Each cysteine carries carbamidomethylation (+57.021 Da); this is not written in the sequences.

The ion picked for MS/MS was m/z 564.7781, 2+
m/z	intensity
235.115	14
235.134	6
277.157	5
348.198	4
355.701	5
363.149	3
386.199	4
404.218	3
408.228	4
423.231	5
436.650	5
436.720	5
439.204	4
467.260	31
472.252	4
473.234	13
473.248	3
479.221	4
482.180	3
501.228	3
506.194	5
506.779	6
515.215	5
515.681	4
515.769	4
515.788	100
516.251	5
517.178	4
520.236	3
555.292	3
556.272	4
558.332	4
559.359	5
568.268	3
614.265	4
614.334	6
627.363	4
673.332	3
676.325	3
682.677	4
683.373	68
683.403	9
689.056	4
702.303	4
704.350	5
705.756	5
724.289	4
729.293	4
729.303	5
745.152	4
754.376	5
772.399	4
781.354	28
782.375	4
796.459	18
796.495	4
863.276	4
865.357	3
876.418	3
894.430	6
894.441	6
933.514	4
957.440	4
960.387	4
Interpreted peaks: 404.22 -> y3 +QEK; 781.35 -> y6 +PLS[+79.9663]; 894.43 -> y7 +L; 516.25 -> y8^2 +H; 235.12 -> b2 +PH; 348.20 -> b3 +L; 558.33 -> b5 +PL; 386.20 -> y3-H2O; 473.23 -> y4-H3PO4; 683.37 -> y6-H3PO4; 796.46 -> y7-H3PO4; 876.42 -> y7-H2O; 439.20 -> y7-NH3^2; 933.51 -> y8-H3PO4; 467.26 -> y8-H3PO4^2; 627.36 -> b6-H3PO4; 515.79 -> p-H3PO4^2; 556.27 -> p-NH3^2
Peptide: PHLPLS[+79.9663]QEK (confidence 99%)
Formula: C47H78N13O17P | Monoisotopic mass: 1127.5376 Da | Intensity explained: 61% | Cleavages seen: 5 of 8 | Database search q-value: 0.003 | From protein: SMC5-SMC6 complex localization factor protein 2 (SLF2, Q8IX21) | Residues: 439-447 | Protein's organism: Homo sapiens

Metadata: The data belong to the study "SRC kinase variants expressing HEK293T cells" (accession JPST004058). The sample was taken from Homo sapiens. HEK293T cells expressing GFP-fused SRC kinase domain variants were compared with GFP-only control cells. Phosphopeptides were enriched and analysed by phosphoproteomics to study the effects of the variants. Experimental condition: strain: HEK293T; material: cell lysate; extract: TiO2 phosphopeptide enrichment. The protein sample was treated with trypsin for digestion.